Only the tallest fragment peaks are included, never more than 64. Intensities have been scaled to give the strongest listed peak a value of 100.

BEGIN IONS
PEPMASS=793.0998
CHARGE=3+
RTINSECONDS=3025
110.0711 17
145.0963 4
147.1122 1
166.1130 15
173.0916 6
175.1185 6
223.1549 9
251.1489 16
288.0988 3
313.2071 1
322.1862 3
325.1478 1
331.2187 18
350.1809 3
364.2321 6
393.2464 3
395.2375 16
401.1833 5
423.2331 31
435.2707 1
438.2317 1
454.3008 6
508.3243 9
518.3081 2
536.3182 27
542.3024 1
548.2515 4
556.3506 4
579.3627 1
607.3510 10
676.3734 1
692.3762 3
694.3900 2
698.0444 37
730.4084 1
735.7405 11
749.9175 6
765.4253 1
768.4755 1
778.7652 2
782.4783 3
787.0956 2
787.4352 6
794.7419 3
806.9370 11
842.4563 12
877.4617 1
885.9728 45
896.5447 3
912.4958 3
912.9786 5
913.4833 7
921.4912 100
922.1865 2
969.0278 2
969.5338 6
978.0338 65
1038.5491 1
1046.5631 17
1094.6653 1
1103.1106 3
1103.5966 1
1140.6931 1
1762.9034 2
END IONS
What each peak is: 175.1185 = y1 | 331.2187 = y2 | 166.1130 = y2(2+) | 556.3506 = y9(2+) | 749.9175 = y13(2+) | 806.9370 = y14(2+) | 842.4563 = y15(2+) | 885.9728 = y16(2+) | 921.4912 = y17(2+) | 978.0338 = y18(2+) | 1046.5631 = y19(2+) | 698.0444 = y19(3+) | 1103.1106 = y20(2+) | 735.7405 = y20(3+) | 173.0916 = b2 | 423.2331 = b4 | 536.3182 = b5 | 607.3510 = b6 | 694.3900 = b7 | 765.4253 = b8 | 313.2071 = y2-H2O | 542.3024 = y4-NH3 | 768.4755 = y6-NH3 | 1094.6653 = y9-NH3 | 877.4617 = y16-NH3(2+) | 912.9786 = y17-NH3(2+) | 969.0278 = y18-H2O(2+) | 518.3081 = b5-H2O | 676.3734 = b7-H2O | 145.0963 = a2 | 395.2375 = a4 | 508.3243 = a5 | 579.3627 = a6 | 787.0956 = prec-H2O(3+) | 223.1549 = internal-LH-CO | 251.1489 = internal-LH | 322.1862 = internal-ALH | 364.2321 = internal-LHL | 435.2707 = internal-ALHL | 454.3008 = internal-VQLL | 110.0711 = immonium H | 913.4833 = y17-NH3(2+) isotope
Proposed peptide: TALHLASANGNSEVVQLLLDRR
Confidence in the match: almost certain
Next best: none close
PTMs: none
Calculated monoisotopic mass: 2376.2874 Da
Precursor error: -4.1 ppm
Share of listed intensity explained: 90%
Backbone bonds with an ion: 11 of 21
Observed mass: 2376.278 Da

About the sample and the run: In terms of species, the sample is from Homo sapiens. Protease used: trypsin. Acquired with HCD fragmentation.